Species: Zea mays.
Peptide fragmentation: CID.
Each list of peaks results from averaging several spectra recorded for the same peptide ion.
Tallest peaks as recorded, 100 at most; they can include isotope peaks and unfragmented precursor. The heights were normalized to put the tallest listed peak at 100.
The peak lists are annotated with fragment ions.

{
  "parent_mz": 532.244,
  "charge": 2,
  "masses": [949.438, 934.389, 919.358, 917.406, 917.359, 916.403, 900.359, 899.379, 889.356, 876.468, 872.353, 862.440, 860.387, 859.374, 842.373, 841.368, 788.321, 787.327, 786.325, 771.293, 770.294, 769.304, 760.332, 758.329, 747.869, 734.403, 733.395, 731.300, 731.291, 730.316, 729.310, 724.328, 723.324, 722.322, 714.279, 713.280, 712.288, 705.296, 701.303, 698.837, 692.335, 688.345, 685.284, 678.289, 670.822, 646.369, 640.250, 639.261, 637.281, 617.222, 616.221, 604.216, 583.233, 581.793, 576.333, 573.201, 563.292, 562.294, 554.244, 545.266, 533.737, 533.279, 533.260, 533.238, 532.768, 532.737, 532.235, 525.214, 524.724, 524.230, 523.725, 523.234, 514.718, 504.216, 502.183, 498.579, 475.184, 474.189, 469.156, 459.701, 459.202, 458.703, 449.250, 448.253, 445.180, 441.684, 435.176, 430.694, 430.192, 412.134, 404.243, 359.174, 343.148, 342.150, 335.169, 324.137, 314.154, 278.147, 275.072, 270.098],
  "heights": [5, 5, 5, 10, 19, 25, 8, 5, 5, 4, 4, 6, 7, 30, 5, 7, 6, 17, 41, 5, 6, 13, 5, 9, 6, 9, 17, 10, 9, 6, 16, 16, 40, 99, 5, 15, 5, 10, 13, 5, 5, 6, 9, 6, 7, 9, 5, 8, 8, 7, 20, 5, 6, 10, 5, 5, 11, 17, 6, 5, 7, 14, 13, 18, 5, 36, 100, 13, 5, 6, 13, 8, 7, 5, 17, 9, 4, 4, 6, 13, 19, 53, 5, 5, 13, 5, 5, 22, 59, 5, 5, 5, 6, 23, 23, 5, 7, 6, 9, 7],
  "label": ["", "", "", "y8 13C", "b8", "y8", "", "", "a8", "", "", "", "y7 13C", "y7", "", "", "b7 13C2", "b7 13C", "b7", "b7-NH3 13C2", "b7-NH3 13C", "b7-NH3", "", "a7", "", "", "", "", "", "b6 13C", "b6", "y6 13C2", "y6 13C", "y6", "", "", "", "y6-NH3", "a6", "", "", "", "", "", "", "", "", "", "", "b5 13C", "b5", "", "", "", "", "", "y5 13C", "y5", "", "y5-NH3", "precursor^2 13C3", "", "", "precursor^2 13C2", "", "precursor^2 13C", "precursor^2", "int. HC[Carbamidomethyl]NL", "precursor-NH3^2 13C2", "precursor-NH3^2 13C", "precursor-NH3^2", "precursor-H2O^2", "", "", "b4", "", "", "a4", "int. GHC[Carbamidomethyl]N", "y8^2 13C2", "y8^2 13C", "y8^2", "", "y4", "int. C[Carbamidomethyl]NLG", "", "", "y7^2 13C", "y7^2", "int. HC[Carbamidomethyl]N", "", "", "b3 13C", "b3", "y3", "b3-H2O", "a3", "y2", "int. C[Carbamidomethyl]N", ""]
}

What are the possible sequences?
- FGHC[Carbamidomethyl]NLGMK (confident)

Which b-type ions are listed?
b3, b4, b5, b6, b7 and b8.

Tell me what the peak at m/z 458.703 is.
You are looking at y8^2 at m/z 458.703, which corresponds to the last 8 residues (GHCNLGMK), charge 2+.

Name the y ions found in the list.
y2, y3, y4, y5, y6, y7 and y8.